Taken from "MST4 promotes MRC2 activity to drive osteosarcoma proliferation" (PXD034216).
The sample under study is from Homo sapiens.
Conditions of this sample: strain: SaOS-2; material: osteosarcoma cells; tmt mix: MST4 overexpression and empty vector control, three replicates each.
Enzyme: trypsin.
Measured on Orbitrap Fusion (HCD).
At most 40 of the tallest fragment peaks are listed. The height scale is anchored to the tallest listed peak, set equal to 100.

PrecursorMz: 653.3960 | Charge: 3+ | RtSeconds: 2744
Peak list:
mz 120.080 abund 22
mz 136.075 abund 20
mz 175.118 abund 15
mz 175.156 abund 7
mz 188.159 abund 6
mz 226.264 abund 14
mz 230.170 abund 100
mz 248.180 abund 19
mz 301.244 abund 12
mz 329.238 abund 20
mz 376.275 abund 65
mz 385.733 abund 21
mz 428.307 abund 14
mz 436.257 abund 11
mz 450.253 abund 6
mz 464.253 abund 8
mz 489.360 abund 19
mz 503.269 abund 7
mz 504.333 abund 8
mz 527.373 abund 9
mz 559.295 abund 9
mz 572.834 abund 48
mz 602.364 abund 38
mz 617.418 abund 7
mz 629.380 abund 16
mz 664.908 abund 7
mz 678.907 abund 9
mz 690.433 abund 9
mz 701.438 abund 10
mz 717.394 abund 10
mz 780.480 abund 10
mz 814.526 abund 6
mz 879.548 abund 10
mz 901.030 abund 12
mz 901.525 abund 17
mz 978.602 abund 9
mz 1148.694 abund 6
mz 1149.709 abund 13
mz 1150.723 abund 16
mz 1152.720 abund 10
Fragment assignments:
376.275: y1 +K(tmt)
602.364: y3 +PE
701.438: y4 +V
814.526: y5 +I
559.295: b3 +(tmt)-AEE
572.834: b6^2 +LK(tmt)D
629.380: b7^2 +I
678.907: b8^2 +V
230.170: tag ion
Hits:
* (tmt)-AEELK(tmt)DIVPEK(tmt) [99%]
Theoretical neutral mass: 1957.1704 Da
Precursor mass error: -2.2 ppm
Matched intensity: 45%
Protein: Membrane-associated guanylate kinase, WW and PDZ domain-containing protein 3 (MAGI3, Q5TCQ9)
Protein positions: 1160-1170
Protein's organism: Homo sapiens
Neutral mass: 1957.166 Da